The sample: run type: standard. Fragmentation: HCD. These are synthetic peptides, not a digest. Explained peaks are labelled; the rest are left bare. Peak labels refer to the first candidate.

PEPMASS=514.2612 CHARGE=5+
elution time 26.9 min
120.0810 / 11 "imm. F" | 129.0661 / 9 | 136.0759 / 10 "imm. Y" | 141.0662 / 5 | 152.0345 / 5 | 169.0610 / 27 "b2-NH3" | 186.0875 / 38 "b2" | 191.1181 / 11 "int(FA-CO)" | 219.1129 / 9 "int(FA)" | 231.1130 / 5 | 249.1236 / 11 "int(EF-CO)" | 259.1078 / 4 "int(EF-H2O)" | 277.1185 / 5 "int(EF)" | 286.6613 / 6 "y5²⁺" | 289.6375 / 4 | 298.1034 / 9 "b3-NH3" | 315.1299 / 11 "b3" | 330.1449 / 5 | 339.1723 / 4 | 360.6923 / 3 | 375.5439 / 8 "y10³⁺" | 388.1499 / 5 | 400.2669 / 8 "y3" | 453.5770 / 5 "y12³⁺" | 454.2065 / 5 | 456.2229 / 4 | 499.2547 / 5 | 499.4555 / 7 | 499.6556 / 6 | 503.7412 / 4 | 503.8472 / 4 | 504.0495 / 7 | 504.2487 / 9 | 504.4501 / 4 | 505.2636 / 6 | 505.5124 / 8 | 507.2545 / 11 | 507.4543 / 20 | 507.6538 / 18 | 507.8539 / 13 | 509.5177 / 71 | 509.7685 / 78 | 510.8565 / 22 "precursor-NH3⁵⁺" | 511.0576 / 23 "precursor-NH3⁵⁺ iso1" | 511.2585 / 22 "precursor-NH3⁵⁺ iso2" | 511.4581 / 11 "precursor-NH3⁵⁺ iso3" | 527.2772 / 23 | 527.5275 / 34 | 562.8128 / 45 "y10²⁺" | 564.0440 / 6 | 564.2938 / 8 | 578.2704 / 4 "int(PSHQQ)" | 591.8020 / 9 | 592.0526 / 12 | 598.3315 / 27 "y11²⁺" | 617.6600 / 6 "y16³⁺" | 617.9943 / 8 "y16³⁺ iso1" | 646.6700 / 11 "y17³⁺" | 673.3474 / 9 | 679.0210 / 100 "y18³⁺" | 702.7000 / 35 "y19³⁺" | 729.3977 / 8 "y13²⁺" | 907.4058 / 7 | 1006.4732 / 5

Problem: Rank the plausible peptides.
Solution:
1. GQEFAPSHQQVYAPLRADGDKPR (high, 99%)